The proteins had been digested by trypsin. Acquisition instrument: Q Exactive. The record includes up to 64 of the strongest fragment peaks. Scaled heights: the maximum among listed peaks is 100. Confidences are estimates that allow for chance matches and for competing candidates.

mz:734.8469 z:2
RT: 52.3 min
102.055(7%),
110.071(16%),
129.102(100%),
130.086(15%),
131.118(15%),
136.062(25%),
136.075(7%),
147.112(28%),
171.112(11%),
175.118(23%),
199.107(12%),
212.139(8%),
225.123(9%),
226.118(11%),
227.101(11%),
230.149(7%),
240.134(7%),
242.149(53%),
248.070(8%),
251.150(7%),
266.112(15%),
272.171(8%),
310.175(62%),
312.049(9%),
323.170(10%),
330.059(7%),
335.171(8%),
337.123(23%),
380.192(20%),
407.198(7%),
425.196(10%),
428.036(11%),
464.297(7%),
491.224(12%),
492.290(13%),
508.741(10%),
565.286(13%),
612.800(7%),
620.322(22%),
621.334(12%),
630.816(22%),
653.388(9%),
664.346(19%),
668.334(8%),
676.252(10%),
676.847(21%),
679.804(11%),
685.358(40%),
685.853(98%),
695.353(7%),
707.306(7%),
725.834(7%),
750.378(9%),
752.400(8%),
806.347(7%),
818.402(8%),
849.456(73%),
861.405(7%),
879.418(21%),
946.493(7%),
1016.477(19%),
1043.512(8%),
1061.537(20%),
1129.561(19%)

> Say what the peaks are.
147.112 y1 +K, 310.175 y2 +Y, 242.149 b2 +LQ, 492.290 b4 +LH, 621.334 b5 +E, 129.102 y1-H2O, 130.086 y1-NH3, 750.378 y6-H3PO4, 879.418 y7-H3PO4, 1016.477 y8-H3PO4, 508.741 y8-H3PO4++, 1129.561 y9-H3PO4, 565.286 y9-H3PO4++, 225.123 b2-NH3, 1061.537 b9-H3PO4, 612.800 b10-H3PO4++, 464.297 a4, 685.853 precursor-H3PO4++, 725.834 precursor-H2O++, 251.150 int(LH), 380.192 int(LHE), 102.055 immonium E, 110.071 immonium H, 136.075 immonium Y

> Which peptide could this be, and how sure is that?
#1 LQLHES[Phospho]QKDYK 99%